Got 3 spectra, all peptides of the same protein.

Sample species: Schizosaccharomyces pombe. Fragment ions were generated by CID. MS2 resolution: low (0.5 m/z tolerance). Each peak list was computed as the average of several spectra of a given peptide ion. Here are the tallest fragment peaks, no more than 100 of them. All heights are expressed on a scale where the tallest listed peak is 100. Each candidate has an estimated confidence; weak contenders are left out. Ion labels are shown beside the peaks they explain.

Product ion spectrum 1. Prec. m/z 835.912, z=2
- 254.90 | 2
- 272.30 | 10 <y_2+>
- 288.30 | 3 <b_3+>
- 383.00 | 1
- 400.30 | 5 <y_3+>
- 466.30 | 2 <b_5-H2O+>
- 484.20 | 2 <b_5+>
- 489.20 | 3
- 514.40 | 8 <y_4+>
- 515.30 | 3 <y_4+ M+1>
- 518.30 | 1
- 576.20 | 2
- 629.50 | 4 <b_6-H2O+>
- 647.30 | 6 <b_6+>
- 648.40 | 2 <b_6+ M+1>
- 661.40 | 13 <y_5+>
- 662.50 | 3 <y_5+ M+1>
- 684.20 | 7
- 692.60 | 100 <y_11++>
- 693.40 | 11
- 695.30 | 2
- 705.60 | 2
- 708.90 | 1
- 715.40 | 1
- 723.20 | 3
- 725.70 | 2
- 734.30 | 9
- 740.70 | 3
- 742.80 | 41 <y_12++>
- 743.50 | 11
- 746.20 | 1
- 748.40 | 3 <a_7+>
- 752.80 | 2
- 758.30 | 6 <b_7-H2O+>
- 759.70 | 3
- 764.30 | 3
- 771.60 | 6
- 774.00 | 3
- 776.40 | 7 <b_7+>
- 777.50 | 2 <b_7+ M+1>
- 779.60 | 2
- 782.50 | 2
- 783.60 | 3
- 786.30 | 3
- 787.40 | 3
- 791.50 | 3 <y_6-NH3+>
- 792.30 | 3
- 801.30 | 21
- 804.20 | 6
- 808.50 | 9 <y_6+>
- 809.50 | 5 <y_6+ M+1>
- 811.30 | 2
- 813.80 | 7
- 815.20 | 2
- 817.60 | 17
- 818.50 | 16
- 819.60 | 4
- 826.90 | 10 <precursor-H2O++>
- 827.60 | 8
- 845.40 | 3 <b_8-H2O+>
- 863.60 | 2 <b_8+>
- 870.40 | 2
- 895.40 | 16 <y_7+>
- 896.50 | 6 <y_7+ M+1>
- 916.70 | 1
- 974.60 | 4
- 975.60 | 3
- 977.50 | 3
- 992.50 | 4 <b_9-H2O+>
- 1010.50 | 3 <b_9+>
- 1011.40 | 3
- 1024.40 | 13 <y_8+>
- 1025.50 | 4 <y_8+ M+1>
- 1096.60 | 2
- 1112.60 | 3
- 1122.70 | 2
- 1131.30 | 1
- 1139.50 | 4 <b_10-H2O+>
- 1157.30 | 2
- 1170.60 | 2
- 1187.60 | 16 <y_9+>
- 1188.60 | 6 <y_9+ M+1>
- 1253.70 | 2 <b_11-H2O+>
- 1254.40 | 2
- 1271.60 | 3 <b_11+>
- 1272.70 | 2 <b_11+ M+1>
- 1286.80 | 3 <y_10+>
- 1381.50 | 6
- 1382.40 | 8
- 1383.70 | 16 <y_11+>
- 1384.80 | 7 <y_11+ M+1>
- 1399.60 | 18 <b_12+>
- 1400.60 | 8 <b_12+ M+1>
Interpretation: SVTPVYESFFNQPR (near certain)

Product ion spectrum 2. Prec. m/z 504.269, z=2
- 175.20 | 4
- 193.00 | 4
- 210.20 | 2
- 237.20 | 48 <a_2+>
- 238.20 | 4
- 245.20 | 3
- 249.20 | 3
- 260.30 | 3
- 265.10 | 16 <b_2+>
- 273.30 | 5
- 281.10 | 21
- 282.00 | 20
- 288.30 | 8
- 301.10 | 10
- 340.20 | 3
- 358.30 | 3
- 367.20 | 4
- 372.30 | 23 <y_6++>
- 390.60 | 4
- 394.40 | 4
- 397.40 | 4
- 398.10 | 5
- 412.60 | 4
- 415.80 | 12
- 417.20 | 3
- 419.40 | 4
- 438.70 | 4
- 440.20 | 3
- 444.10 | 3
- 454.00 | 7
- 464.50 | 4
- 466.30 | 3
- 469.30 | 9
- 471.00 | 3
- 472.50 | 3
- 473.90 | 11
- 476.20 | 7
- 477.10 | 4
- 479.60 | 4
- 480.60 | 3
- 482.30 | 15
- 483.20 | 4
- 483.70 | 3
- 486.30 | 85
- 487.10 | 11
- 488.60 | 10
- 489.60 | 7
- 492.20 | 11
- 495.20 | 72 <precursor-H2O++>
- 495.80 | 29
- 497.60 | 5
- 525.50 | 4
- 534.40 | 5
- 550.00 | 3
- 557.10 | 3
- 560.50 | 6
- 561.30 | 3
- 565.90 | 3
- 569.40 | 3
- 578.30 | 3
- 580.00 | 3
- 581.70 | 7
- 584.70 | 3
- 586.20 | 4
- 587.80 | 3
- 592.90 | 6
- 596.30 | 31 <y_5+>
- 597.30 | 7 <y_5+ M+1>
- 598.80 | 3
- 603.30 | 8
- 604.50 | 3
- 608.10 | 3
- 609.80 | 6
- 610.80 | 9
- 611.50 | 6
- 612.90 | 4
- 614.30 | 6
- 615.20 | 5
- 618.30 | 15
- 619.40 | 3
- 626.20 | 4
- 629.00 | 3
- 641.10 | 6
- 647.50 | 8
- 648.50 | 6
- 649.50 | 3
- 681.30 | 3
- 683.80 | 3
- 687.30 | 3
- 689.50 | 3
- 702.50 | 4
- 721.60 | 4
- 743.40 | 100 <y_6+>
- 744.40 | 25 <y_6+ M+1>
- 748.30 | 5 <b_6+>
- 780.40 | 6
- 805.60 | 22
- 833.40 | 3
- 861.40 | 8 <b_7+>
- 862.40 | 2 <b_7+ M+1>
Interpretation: TYFAQHLK (near certain)

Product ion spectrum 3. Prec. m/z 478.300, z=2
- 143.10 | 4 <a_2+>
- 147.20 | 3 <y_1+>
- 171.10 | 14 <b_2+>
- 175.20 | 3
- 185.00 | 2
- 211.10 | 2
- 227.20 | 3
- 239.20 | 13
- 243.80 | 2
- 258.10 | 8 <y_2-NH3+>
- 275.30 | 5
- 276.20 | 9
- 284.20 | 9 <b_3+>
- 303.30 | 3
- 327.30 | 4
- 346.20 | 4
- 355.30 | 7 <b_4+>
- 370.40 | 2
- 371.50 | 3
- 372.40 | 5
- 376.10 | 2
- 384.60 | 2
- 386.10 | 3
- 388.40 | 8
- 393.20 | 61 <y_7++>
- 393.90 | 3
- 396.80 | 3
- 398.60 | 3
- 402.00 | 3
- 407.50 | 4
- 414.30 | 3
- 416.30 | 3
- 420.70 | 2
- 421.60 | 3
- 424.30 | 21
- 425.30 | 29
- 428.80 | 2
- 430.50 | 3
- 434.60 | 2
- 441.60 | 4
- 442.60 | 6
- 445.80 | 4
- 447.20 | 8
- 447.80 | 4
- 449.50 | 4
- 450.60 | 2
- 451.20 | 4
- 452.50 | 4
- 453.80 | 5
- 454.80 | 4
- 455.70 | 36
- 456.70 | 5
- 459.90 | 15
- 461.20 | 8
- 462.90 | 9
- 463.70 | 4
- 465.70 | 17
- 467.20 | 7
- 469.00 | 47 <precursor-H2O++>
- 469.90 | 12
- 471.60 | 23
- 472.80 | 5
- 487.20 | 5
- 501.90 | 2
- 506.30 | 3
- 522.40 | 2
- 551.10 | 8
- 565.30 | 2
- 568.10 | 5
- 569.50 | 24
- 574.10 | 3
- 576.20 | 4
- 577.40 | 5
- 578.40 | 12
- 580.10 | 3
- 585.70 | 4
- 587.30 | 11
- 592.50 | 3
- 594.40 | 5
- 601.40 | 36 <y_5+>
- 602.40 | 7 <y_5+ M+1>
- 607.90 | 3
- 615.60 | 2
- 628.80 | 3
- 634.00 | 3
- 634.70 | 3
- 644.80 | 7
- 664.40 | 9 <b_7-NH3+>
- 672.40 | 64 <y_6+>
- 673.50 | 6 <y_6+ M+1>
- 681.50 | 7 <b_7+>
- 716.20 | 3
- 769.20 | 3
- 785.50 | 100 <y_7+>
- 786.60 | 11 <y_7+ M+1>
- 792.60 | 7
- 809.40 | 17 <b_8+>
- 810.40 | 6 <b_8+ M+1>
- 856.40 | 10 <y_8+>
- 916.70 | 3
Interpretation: VAIANVLQK (near certain)

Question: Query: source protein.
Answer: Mediator of RNA polymerase II transcription subunit 20 (med20, Q10317).

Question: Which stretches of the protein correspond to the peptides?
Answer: TYFAQHLK (28-35), VAIANVLQK (110-118), SVTPVYESFFNQPR (157-170).

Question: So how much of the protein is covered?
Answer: Coverage 16% (31/193 residues).